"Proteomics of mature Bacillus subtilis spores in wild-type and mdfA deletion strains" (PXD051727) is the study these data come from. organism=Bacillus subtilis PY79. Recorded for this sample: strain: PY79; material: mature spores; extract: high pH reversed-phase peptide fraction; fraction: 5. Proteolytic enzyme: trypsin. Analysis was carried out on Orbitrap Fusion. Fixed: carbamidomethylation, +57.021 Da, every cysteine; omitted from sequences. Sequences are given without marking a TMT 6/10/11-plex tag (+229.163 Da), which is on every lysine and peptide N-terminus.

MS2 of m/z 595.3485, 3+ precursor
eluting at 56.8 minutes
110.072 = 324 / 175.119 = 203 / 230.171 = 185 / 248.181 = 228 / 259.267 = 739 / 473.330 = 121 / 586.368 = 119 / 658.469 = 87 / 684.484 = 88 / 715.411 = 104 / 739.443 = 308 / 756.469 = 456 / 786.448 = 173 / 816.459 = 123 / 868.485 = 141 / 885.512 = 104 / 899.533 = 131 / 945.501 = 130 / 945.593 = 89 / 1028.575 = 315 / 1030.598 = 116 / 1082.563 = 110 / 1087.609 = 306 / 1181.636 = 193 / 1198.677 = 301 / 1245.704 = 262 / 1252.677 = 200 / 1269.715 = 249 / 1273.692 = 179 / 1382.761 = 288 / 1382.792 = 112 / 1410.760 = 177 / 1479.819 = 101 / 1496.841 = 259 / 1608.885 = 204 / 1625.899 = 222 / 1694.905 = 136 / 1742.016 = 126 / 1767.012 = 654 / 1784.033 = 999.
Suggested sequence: RRVDELAEALNLR
ID confidence: 0.99
PTMs: only the fixed ones
Theoretical neutral mass: 1783.0267 Da
Backbone bonds with an ion: 9 of 12
Protein match: DEAD-box ATP-dependent RNA helicase CshA (cshA, P96614)
Organism: Bacillus subtilis
Measured neutral mass: 1783.024 Da
Fragment assignments:
1784.03 prec
756.47 b4
1028.58 y9
739.44 b4-NH3
1198.68 b8
1496.84 b11
1269.72 b9
175.12 y1
1252.68 b9-NH3
230.17 intact tag
786.45 y7
868.49 b5-NH3
899.53 y8
586.37 y5
1382.79 b10
715.41 y6
885.51 b5
1479.82 b11-NH3